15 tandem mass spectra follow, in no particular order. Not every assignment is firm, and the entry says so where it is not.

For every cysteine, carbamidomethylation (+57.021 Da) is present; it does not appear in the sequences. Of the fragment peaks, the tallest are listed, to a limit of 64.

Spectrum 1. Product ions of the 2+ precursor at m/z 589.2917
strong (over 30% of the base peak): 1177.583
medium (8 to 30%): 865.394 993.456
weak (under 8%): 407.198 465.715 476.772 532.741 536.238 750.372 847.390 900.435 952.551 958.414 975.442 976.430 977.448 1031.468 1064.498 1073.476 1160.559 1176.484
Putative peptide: LAQDK[+86.0368]EEMK
P(correct): 90%
PTMs: hydroxyisobutyrylation on K5 | Elemental formula: C49H84N12O19S | Precursor error: -0.7 ppm | Share of listed intensity explained: 91% | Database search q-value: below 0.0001 | Source protein: Golgin subfamily A member 2 (Golga2, Q921M4) | Species: Mus musculus
Explained peaks: y3+ 407.198, y4+ 536.238, y5+ 750.372, y6+ 865.394, y7+ 993.456, y8+ 1064.498, y8++ 532.741, b7+ 900.435, b8+ 1031.468, y6-H2O+ 847.390, y7-H2O+ 975.442, y7-NH3+ 976.430, parent+ 1177.583

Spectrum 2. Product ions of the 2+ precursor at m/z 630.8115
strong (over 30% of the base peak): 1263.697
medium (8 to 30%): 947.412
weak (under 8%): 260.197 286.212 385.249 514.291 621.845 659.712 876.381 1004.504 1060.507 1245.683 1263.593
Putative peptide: K[+72.0211]IAELCDDPK
P(correct): 40%
Competing matches: none of these 60%
Explained peaks: y7+ 876.381, y8+ 947.412, y9+ 1060.507, b3+ 385.249, b4+ 514.291, a2+ 286.212

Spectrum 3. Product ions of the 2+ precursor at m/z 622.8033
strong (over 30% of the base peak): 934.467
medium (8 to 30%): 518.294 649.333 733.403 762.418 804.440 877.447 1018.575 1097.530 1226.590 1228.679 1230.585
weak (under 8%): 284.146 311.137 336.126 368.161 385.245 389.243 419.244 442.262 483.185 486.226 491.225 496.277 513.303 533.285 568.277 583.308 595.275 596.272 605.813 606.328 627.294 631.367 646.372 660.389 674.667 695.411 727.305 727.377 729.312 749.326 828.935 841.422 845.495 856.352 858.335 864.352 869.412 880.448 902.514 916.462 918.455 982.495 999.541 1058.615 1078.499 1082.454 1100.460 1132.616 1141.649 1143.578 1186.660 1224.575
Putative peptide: FYGDLMEK[+86.0368]R
P(correct): 90%
PTMs: hydroxyisobutyrylation on K8 | Elemental formula: C56H85N13O17S | Precursor error: +1.1 ppm | Share of listed intensity explained: 55% | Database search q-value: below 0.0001 | Source protein: Probable ATP-dependent RNA helicase DDX23 (Ddx23, D3Z0M9) | Species: Mus musculus
Explained peaks: y2+ 389.243, y3+ 518.294, y4+ 649.333, y5+ 762.418, y6+ 877.447, y7+ 934.467, y8+ 1097.530, b2+ 311.137, b3+ 368.161, b4+ 483.185, b5+ 596.272, b6+ 727.305, b7+ 856.352, y7-H2O+ 916.462, a5+ 568.277

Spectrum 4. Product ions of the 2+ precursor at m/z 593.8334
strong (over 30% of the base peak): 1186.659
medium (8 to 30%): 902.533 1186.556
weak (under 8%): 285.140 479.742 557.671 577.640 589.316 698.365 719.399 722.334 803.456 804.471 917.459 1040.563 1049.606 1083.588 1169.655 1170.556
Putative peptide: HFVSVQK[+86.0368]QK
P(correct): 35%
Competing matches: none of these 65%
Explained peaks: y6+ 803.456, y7+ 902.533, y8+ 1049.606, b2+ 285.140, b6+ 698.365, b8+ 1040.563, parent+ 1186.659

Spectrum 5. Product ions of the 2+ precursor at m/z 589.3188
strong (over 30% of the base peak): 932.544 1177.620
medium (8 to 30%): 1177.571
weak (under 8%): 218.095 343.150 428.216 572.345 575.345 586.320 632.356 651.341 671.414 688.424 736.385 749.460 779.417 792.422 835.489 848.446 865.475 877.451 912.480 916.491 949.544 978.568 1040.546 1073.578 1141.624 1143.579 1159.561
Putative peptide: NMPFLK[+86.0368]VDK
P(correct): 85%
Competing matches: none of these 15%
PTMs: hydroxyisobutyrylation on K6 | Elemental formula: C54H88N12O15S | Precursor error: +1.5 ppm | Share of listed intensity explained: 77% | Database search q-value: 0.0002 | Source protein: Sphingosine-1-phosphate lyase 1 (Sgpl1, Q8R0X7) | Species: Mus musculus
Explained peaks: y4+ 575.345, y5+ 688.424, y6+ 835.489, y7+ 932.544, b3+ 343.150, b7+ 916.491, a2+ 218.095, parent+ 1177.620, internal PFLK[+86.0368] 572.345, internal PFLK[+86.0368]V 671.414

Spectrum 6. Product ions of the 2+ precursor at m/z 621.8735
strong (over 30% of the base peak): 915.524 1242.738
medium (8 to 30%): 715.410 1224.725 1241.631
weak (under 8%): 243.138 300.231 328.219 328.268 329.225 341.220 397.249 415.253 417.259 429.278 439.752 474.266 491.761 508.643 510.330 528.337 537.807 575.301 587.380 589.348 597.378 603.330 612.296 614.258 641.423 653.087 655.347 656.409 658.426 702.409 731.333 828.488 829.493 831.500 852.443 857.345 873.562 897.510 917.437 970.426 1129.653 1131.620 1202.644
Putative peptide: LK[+86.0368]SIIQEVAR
P(correct): 90%
PTMs: hydroxyisobutyrylation on K2 | Elemental formula: C55H99N15O17 | Precursor error: -1.5 ppm | Share of listed intensity explained: 69% | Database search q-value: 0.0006 | Source protein: Protein disulfide-isomerase TMX3 (Tmx3, Q8BXZ1) | Species: Mus musculus
Explained peaks: y4+ 474.266, y6+ 715.410, y7+ 828.488, y8+ 915.524, y9+ 1129.653, b2+ 328.219, b3+ 415.253, b4+ 528.337, b5+ 641.423, y8-H2O+ 897.510, b3-H2O+ 397.249, b4-H2O+ 510.330, a2+ 300.231, parent+ 1242.738, y7+ isotope 829.493

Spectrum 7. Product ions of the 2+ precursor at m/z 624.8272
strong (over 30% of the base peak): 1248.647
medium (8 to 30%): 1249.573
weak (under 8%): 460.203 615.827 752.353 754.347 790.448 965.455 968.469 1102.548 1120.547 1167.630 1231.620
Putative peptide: KDTDWLK[+86.0368]EK
P(correct): 30%
Competing matches: KDTDWLKEK[+86.0368] 10%; none of these 60%
These differ only in where the modification sits.
Explained peaks (top candidate): y8+ 1120.547, b4+ 460.203, b8+ 1102.548, parent-H2O++ 615.827, parent+ 1248.647

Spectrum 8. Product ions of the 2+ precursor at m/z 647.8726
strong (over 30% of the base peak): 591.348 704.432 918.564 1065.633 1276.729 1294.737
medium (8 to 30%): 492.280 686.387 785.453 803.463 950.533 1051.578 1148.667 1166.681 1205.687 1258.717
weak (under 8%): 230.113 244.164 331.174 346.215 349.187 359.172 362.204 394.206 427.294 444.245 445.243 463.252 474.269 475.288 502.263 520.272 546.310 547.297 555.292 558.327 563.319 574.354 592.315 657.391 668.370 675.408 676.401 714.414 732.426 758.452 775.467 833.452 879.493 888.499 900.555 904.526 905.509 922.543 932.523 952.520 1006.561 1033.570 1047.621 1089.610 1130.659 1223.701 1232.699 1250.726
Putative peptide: AGTFK[+86.0368]LVFTPK
P(correct): 90%
PTMs: hydroxyisobutyrylation on K5 | Elemental formula: C63H99N13O16 | Precursor error: -2.0 ppm | Share of listed intensity explained: 71% | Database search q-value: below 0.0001 | Source protein: Isocitrate dehydrogenase [NADP], mitochondrial (Idh2, P54071) | Species: Mus musculus
Explained peaks: y2+ 244.164, y4+ 492.280, y5+ 591.348, y6+ 704.432, y7+ 918.564, y8+ 1065.633, y9+ 1166.681, y10+ 1223.701, b3+ 230.113, b7+ 803.463, b8+ 950.533, b9+ 1051.578, y4-H2O+ 474.269, y7-H2O+ 900.555, y8-H2O+ 1047.621, y9-H2O+ 1148.667, y10-H2O+ 1205.687, b4-H2O+ 359.172, b6-H2O+ 686.387, b7-H2O+ 785.453, b8-H2O+ 932.523, b9-H2O+ 1033.570, a7+ 775.467, a8+ 922.543, parent+ 1294.737, internal FK[+86.0368] 362.204, internal VFTP 445.243, internal TFK[+86.0368] 463.252, internal FK[+86.0368]L 475.288, internal GTFK[+86.0368] 520.272, internal FK[+86.0368]LV 574.354

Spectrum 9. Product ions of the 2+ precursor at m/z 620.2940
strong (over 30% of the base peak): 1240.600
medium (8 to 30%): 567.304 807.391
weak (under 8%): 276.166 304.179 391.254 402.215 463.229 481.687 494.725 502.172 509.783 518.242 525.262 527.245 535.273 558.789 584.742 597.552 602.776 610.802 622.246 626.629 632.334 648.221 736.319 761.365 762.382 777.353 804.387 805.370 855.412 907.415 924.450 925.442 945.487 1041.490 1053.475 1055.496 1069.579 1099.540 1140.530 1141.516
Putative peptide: VSEYEK[+86.0368]DQR
P(correct): 40%
Competing matches: none of these 60%
Explained peaks: y4+ 632.334, y5+ 761.365, y6+ 924.450, y7+ 1053.475, y7++ 527.245, y8+ 1140.530, y6-NH3+ 907.415, y7-H2O++ 518.242, b6-H2O+ 804.387, b6-NH3+ 805.370

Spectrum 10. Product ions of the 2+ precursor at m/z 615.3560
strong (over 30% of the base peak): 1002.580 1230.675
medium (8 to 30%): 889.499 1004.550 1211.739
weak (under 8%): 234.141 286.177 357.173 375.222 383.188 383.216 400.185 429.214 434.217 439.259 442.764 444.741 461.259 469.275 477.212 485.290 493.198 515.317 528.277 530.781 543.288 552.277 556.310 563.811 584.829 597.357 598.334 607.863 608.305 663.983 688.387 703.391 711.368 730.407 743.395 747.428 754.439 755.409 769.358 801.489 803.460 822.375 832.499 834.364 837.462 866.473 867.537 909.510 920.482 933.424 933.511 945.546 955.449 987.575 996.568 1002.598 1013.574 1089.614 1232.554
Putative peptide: NIIQK[+86.0368]AIESK
P(correct): 85%
Competing matches: none of these 15%
PTMs: hydroxyisobutyrylation on K5 | Elemental formula: C54H96N14O18 | Precursor error: -4.3 ppm | Share of listed intensity explained: 20% | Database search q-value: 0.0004 | Source protein: DnaJ homolog subfamily C member 9 (Dnajc9, Q91WN1) | Species: Mus musculus
Explained peaks: y2+ 234.141, y7+ 889.499, y8+ 1002.580, b4+ 469.275, b6+ 754.439, b7+ 867.537, b8+ 996.568

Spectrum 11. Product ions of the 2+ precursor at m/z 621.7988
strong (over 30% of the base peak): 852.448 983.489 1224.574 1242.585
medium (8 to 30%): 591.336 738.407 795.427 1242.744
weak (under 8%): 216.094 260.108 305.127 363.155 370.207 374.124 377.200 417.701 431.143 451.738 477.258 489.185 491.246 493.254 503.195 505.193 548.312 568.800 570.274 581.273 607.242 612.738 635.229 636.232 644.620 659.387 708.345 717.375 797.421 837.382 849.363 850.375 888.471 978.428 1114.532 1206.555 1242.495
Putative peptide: QMMGGFK[+86.0368]ETK
P(correct): 90%
PTMs: hydroxyisobutyrylation on K7 | Elemental formula: C53H87N13O17S2 | Precursor error: +3.7 ppm | Share of listed intensity explained: 53% | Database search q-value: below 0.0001 | Source protein: Protein kinase C and casein kinase substrate in neurons protein 2 (Pacsin2, Q9WVE8) | Species: Mus musculus
Explained peaks: y3+ 377.200, y4+ 591.336, y5+ 738.407, y6+ 795.427, y7+ 852.448, y8+ 983.489, y9+ 1114.532, b2+ 260.108, b5+ 505.193, b3-NH3+ 374.124, b4-NH3+ 431.143, b6-NH3+ 635.229, b7-NH3+ 849.363, a3+ 363.155, parent+ 1242.585

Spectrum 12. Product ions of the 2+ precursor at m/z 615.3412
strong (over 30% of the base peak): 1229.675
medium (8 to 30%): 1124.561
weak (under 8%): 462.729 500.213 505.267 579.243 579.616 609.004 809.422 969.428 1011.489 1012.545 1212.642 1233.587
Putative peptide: K[+72.0211]PALDKTADAK
P(correct): 35%
Competing matches: none of these 65%
Explained peaks: y5+ 505.267, b9+ 1012.545, parent+ 1229.675

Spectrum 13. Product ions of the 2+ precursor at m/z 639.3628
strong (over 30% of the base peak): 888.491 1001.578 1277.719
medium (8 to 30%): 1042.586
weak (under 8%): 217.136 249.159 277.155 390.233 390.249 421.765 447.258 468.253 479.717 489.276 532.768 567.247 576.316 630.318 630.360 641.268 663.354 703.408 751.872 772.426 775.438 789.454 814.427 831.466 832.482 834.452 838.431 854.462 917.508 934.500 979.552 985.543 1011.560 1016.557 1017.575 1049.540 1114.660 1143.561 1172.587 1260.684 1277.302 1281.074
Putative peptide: YIIGQK[+86.0368]GSGIR
P(correct): 90%
PTMs: hydroxyisobutyrylation on K6 | Elemental formula: C57H96N16O17 | Precursor error: -2.3 ppm | Share of listed intensity explained: 79% | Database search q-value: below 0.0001 | Source protein: Vigilin (Hdlbp, Q8VDJ3) | Species: Mus musculus
Explained peaks: y5+ 489.276, y6+ 703.408, y7+ 831.466, y8+ 888.491, y9+ 1001.578, y10+ 1114.660, b2+ 277.155, b3+ 390.233, b4+ 447.258, b6+ 789.454, y7-NH3+ 814.427, b6-NH3+ 772.426, a2+ 249.159, parent-H2O++ 630.360, parent+ 1277.719

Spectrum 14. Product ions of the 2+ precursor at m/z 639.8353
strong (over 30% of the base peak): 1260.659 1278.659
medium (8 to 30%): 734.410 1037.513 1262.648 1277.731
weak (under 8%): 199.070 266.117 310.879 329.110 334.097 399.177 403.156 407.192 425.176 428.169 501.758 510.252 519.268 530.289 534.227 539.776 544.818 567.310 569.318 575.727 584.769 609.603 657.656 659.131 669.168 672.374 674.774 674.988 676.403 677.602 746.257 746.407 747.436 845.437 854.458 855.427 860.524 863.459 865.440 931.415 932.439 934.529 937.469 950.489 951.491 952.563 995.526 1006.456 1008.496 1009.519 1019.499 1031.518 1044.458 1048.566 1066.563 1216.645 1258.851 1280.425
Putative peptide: QLSSEK[+86.0368]LMEK
P(correct): 40%
Competing matches: none of these 60%
Explained peaks: y3+ 407.192, y5+ 734.410, y6+ 863.459, y7+ 950.489, y8+ 1037.513, y8++ 519.268, y6-H2O+ 845.437, y8-H2O+ 1019.499, y8-H2O++ 510.252, b7-H2O+ 854.458, parent+ 1278.659

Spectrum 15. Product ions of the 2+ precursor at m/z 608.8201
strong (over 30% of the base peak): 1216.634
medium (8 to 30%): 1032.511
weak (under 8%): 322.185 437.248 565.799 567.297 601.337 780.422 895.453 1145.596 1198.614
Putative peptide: AIHDK[+86.0368]EYVR
P(correct): 85%
Competing matches: none of these 15%
PTMs: hydroxyisobutyrylation on K5 | Elemental formula: C54H85N15O17 | Precursor error: +0.7 ppm | Share of listed intensity explained: 95% | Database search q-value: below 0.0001 | Source protein: Alpha-aminoadipic semialdehyde synthase, mitochondrial (Aass, Q99K67) | Species: Mus musculus
Explained peaks: y3+ 437.248, y5+ 780.422, y6+ 895.453, y7+ 1032.511, y8+ 1145.596, b3+ 322.185, parent+ 1216.634

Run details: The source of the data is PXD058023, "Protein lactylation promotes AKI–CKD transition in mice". Organism of origin: Mus musculus. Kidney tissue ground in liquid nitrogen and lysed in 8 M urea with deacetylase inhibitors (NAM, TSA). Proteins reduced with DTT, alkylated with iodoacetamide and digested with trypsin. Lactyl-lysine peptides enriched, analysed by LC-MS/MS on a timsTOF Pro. Protein digestion was performed with trypsin. Run on timsTOF Pro. Note that fragments of known charge are reported as if singly charged.